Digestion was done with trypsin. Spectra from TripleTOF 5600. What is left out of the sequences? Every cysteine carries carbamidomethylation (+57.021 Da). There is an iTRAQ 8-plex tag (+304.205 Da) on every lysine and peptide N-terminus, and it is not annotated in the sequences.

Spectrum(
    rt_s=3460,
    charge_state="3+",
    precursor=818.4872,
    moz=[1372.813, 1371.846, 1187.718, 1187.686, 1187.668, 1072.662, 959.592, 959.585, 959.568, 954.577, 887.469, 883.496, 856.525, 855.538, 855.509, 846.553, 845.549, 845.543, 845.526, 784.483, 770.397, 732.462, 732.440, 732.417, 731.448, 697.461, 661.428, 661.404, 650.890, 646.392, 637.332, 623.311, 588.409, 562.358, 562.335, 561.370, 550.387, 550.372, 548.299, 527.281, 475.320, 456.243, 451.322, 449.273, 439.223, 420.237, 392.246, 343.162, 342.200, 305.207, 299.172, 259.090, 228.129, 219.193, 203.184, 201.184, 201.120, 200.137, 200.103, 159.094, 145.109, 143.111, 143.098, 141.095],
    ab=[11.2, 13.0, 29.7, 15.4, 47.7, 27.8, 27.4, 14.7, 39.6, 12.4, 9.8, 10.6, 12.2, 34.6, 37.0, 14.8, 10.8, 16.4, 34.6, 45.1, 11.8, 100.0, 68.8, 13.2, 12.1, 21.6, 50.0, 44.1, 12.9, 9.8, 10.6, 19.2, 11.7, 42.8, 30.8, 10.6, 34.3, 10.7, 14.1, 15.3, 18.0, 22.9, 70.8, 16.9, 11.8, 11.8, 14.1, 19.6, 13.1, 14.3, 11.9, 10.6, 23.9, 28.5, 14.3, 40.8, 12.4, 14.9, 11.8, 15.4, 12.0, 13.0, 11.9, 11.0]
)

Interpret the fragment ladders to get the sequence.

Precursor m/z = 818.4872, charge = 3+, neutral mass = 2452.440 Da.

y ladder as read from the C-terminus, with water plus a proton (19.018) as the base:
y1 451.322: +432.304 = K(+304.21)
y2 550.387: +99.065 = V
y3 697.461: +147.074 = F
y4 784.483: +87.022 = S
y5 855.538: +71.055 = A
Delta (MH+ - last y): 1597.91 = a stretch of undetermined residues

b series (read from the N-terminus; start 1.007, a proton):
b1 392.246: +391.239 = S with the terminal +304.21
b2 449.273: +57.027 = G
b3 562.358: +113.085 = L/I
b4 661.428: +99.070 = V
b5 732.462: +71.034 = A
b6 845.543: +113.081 = L/I
b7 959.585: +114.042 = N
b8 1072.662: +113.077 = L/I
b9 1187.686: +115.024 = D

b 1187.686 plus y 855.538 differs from the neutral mass plus two protons by 411.23 = a stretch of undetermined residues

Partial sequence: SGLVALNLD{411.23}ASFVK. Read L as L or I.

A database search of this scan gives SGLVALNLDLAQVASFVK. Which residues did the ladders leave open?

The gap of 411.23 is LAQV, calculated 411.248.
Its calculated mass is 2452.451 Da, and the precursor gives 2452.440.

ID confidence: 0.99
Fragment annotation:
- 299.172: internal-ALN
- 343.162: internal-NLD
- 392.246: b1
- 449.273: b2
- 451.322: y1
- 456.243: internal-LNLD
- 550.387: y2
- 562.358: b3
- 661.428: b4
- 697.461: y3
- 732.462: b5
- 784.483: y4
- 845.543: b6
- 846.553: b6 M+1
- 855.538: y5
- 954.577: y6
- 959.585: b7
- 1072.662: b8
- 1187.686: b9